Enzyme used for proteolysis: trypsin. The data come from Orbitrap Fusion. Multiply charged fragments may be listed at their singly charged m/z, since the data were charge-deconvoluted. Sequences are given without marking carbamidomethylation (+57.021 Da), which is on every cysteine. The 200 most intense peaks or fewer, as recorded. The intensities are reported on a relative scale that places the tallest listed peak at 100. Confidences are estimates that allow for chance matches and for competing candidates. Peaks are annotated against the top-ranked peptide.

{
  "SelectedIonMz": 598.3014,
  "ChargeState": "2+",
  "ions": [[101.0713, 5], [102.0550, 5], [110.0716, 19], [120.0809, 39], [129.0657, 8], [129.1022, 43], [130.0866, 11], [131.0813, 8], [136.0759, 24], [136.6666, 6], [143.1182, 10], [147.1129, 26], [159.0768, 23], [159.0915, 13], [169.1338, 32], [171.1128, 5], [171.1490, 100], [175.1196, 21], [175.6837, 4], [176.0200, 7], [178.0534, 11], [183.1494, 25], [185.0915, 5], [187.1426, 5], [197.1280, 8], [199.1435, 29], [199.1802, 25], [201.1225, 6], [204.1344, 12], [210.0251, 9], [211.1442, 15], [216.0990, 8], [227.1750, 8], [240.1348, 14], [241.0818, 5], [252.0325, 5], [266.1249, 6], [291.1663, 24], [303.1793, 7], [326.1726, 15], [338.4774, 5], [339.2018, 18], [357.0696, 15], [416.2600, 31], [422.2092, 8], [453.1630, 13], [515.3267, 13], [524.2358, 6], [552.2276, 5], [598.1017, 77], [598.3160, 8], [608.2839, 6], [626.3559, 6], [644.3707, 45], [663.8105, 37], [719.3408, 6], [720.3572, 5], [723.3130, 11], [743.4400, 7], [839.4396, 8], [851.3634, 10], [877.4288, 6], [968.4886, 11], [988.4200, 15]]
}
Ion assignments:
175.1196,y1 +R
303.1793,y2 +Q
416.2600,y3 +L
515.3267,y4 +V
644.3707,y5 +E
743.4400,y6 +V
241.0818,b2 +(pyro)-QE
453.1630,b4 +DP
552.2276,b5 +V
626.3559,y5-H2O
524.2358,a5
101.0713,imm Q
102.0550,imm E
Interpretation: (pyro)-QEDPVEVLQR - 0.99
PTMs: cyclisation to pyroglutamate on the N-terminus | Chemical formula: C51H82N14O19 | Mass error: +0.2 ppm | Share of listed intensity explained: 17% | Neutral mass: 1194.588 Da | Residues the ladder does not order: Q1-E2, D3-P4